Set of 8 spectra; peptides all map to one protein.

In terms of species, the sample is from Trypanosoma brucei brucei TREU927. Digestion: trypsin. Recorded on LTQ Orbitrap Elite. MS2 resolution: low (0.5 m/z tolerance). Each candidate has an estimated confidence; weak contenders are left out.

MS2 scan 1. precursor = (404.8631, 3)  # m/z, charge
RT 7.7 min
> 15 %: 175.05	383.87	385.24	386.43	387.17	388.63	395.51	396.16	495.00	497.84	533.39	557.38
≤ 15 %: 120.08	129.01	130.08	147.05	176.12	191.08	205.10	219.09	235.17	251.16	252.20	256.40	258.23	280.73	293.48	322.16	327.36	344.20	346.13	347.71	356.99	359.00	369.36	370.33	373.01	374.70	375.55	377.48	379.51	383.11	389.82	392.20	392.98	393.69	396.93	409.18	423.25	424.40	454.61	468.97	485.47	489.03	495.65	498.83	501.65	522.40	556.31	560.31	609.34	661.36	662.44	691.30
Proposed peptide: FAM[Oxidation]GHMLPHR, very high, 99%
Peak identities: 175.05 y1 | 409.18 y3 | 522.40 y4 | 327.36 y5^2 | 395.51 y6^2 | 424.40 y7^2 | 497.84 y8^2 | 533.39 y9^2 | 219.09 b2 | 423.25 b4 | 560.31 b5 | 280.73 b5^2 | 691.30 b6 | 346.13 b6^2 | 392.20 y3-NH3 | 393.69 b7-H2O^2 | 191.08 a2 | 120.08 imm(F)

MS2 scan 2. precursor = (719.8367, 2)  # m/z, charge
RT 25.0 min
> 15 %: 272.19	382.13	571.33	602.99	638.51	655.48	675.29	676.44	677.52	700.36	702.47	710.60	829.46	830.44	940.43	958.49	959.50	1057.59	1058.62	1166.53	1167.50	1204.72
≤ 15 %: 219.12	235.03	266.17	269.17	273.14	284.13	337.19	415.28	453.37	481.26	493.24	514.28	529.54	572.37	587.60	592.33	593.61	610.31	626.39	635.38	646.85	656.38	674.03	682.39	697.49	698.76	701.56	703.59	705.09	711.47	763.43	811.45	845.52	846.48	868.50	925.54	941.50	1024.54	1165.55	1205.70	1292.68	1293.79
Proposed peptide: YAFVEEEGVMHK, very high, 99%
Peak identities: 284.13 y2 | 415.28 y3 | 514.28 y4 | 571.33 y5 | 700.36 y6 | 829.46 y7 | 958.49 y8 | 1057.59 y9 | 529.54 y9^2 | 1204.72 y10 | 602.99 y10^2 | 638.51 y11^2 | 235.03 b2 | 382.13 b3 | 481.26 b4 | 610.31 b5 | 868.50 b7 | 925.54 b8 | 1024.54 b9 | 1292.68 b11 | 646.85 b11^2 | 266.17 y2-H2O | 682.39 y6-H2O | 811.45 y7-H2O | 940.43 y8-H2O | 592.33 b5-H2O | 453.37 a4 | 710.60 p-H2O^2 | 572.37 y5 M+1 | 830.44 y7 M+1 | 959.50 y8 M+1 | 1058.62 y9 M+1 | 1205.70 y10 M+1 | 1293.79 b11 M+1

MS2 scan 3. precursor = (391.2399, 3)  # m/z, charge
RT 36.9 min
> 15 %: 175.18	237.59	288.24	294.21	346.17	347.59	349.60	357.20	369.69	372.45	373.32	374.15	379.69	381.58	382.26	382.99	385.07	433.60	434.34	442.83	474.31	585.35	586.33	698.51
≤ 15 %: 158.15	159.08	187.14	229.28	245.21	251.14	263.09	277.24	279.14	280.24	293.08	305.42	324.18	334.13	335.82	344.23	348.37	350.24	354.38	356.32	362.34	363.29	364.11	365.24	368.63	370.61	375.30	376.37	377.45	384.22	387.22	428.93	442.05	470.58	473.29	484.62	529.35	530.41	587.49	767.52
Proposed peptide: KLDIDISVIR, very high, 99%
Peak identities: 175.18 y1 | 288.24 y2 | 387.22 y3 | 474.31 y4 | 237.59 y4^2 | 294.21 y5^2 | 357.20 b3 | 585.35 b5 | 698.51 b6 | 442.83 b8^2 | 158.15 y1-NH3 | 586.33 b5 M+1

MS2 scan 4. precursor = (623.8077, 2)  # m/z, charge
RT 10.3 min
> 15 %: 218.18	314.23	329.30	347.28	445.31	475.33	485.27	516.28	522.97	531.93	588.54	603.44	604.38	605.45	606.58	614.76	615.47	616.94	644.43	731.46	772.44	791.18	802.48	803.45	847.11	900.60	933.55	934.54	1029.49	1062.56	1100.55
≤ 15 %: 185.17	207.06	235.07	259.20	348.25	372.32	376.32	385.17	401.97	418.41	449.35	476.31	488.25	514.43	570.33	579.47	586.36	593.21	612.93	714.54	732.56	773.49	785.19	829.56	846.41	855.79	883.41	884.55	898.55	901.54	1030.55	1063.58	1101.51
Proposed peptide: ALEMAQQGAEAK, very high, 99%
Peak identities: 218.18 y2 | 347.28 y3 | 418.41 y4 | 475.33 y5 | 603.44 y6 | 731.46 y7 | 802.48 y8 | 401.97 y8^2 | 933.55 y9 | 1062.56 y10 | 531.93 y10^2 | 588.54 y11^2 | 185.17 b2 | 314.23 b3 | 445.31 b4 | 516.28 b5 | 644.43 b6 | 772.44 b7 | 829.56 b8 | 900.60 b9 | 1029.49 b10 | 1100.55 b11 | 329.30 y3-H2O | 586.36 y6-NH3 | 883.41 b9-NH3 | 488.25 a5 | 614.76 p-H2O^2 | 476.31 y5 M+1 | 604.38 y6 M+1 | 732.56 y7 M+1 | 773.49 b7 M+1 | 803.45 y8 M+1 | 901.54 b9 M+1 | 934.54 y9 M+1 | 1030.55 b10 M+1 | 1063.58 y10 M+1 | 1101.51 b11 M+1

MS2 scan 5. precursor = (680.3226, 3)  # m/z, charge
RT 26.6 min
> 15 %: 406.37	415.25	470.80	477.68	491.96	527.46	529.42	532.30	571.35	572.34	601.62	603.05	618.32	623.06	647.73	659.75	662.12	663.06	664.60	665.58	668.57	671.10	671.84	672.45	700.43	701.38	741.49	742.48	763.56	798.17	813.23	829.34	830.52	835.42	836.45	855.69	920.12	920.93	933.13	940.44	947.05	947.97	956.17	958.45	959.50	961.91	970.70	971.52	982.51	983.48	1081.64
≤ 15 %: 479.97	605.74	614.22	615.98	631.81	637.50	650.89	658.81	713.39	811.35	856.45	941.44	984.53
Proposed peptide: VTEDRYAFVEEEGVMHK, very high, 99%
Peak identities: 415.25 y3 | 571.35 y5 | 700.43 y6 | 829.34 y7 | 958.45 y8 | 479.97 y8^2 | 529.42 y9^2 | 603.05 y10^2 | 798.17 y13^2 | 855.69 y14^2 | 920.12 y15^2 | 970.70 y16^2 | 647.73 y16^3 | 835.42 b7 | 982.51 b8 | 491.96 b8^2 | 1081.64 b9 | 605.74 b10^2 | 763.56 b13^2 | 947.05 b16^2 | 532.30 b9-H2O^2 or y13^3 | 572.34 y5 M+1 | 830.52 y7 M+1 | 836.45 b7 M+1 | 959.50 y8 M+1 | 983.48 b8 M+1

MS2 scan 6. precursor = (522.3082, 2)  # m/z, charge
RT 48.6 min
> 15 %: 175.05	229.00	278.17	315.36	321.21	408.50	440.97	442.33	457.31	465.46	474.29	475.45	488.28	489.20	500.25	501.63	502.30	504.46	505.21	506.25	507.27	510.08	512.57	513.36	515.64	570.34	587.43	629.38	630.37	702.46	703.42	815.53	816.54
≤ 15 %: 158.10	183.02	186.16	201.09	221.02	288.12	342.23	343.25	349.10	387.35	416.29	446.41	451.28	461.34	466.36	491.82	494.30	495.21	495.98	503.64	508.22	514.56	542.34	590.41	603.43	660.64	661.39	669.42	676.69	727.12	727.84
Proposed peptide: LDIDISVIR, very high, 99%
Peak identities: 175.05 y1 | 288.12 y2 | 387.35 y3 | 474.29 y4 | 587.43 y5 | 702.46 y6 | 815.53 y7 | 408.50 y7^2 | 342.23 b3 | 570.34 b5 | 158.10 y1-NH3 | 201.09 a2 | 629.38 a6 | 457.31 b4 or y4-NH3 | 513.36 p-H2O^2 | 475.45 y4 M+1 | 703.42 y6 M+1 | 816.54 y7 M+1

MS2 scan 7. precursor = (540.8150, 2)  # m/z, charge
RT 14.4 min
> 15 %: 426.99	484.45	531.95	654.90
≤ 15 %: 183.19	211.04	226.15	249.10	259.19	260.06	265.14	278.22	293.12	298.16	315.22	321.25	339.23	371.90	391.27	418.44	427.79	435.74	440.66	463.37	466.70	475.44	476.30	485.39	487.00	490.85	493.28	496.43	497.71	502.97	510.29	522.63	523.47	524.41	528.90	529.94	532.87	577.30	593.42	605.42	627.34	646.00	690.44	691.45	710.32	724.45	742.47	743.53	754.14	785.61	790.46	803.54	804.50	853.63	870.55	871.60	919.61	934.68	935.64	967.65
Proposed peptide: LPQHTLLMK, very high, 99%
Peak identities: 278.22 y2 | 391.27 y3 | 605.42 y5 | 742.47 y6 | 870.55 y7 | 967.65 y8 | 484.45 y8^2 | 690.44 b6 | 803.54 b7 | 934.68 b8 | 426.99 y7-H2O^2 | 475.44 y8-H2O^2 | 321.25 b3-H2O | 531.95 p-H2O^2 | 743.53 y6 M+1 | 804.50 b7 M+1 | 871.60 y7 M+1 | 935.64 b8 M+1

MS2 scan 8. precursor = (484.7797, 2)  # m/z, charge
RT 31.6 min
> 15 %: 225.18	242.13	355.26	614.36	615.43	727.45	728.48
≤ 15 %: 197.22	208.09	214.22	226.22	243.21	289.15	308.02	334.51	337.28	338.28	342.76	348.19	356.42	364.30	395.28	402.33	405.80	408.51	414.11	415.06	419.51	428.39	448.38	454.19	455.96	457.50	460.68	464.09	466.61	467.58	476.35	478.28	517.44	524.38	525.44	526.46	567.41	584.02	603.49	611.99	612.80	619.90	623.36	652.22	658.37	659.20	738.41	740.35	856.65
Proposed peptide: LQLPDINR, very high, 99%
Peak identities: 402.33 y3 | 614.36 y5 | 727.45 y6 | 364.30 y6^2 | 428.39 y7^2 | 242.13 b2 | 355.26 b3 | 225.18 b2-NH3 | 356.42 b3 M+1 | 615.43 y5 M+1 | 728.48 y6 M+1

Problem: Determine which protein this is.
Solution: Ribosomal protein L22p/L17e (Tb07.13M20.680, Q57Y86).

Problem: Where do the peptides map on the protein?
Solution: FAMGHMLPHR (8-17), LQLPDINR (74-81), VTEDRYAFVEEEGVMHK (91-107), YAFVEEEGVMHK (96-107), LPQHTLLMK (128-136), KLDIDISVIR (144-153), LDIDISVIR (145-153), ALEMAQQGAEAK (178-189).

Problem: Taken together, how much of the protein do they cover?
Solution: 66 of 278 residues (24%).